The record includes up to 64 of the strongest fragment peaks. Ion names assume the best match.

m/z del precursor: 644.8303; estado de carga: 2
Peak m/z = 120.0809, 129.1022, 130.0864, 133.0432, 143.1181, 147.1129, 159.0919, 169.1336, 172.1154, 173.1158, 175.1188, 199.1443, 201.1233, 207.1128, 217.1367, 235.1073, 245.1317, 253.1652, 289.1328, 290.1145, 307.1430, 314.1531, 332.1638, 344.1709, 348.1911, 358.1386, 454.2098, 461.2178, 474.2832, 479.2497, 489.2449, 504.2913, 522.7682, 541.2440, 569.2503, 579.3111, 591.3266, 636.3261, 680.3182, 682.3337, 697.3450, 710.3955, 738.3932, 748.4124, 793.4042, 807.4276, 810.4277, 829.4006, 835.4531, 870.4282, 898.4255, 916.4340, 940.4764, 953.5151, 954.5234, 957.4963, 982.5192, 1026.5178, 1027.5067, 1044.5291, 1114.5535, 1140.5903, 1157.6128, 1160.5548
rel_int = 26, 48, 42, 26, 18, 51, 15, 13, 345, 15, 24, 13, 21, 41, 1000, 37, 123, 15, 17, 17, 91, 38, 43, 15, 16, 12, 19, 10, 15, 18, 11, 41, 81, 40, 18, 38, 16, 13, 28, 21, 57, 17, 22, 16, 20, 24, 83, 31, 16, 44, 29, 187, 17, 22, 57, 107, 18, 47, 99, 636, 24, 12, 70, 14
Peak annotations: 147.11 is y1 +K, 307.14 is y2 +C[+57.0215], 454.21 is y3 +F, 541.24 is y4 +S, 697.35 is y5 +R, 810.43 is y6 +I, 957.50 is y7 +F, 479.25 is y7^2, 1044.53 is y8 +S, 522.77 is y8^2, 1157.61 is y9 +I, 579.31 is y9^2, 245.13 is b2 +MI, 332.16 is b3 +S, 748.41 is b6 +FIR, 835.45 is b7 +S, 982.52 is b8 +F, 129.10 is y1-H2O, 130.09 is y1-NH3, 289.13 is y2-H2O, 290.11 is y2-NH3, 680.32 is y5-NH3, 793.40 is y6-NH3, 940.48 is y7-NH3, 1026.52 is y8-H2O, 1027.51 is y8-NH3, 1140.59 is y9-NH3, 314.15 is b3-H2O, 461.22 is b4-H2O, 217.14 is a2, 954.52 is a8, 201.12 is internal-IS, 207.11 is internal-SF-CO, 235.11 is internal-SF, 348.19 is internal-ISF, 504.29 is internal-SFIR, 120.08 is imm(F), 133.04 is imm(C(cam))
Call: MISFIRSFC[+57.0215]K (99%)
Formula: C58H93N15O14S2
Theoretical neutral mass: 1287.6468 Da
Matched intensity: 76%
Backbone bonds with an ion: 9 of 9
Precursor neutral mass: 1287.646 Da
Residues the ladder does not order: none

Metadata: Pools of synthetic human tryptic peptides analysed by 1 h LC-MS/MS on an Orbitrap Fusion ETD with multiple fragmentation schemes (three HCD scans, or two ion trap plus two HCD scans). Sample conditions: run type: standard. Frag. method: HCD. These are synthetic peptides, not a digest.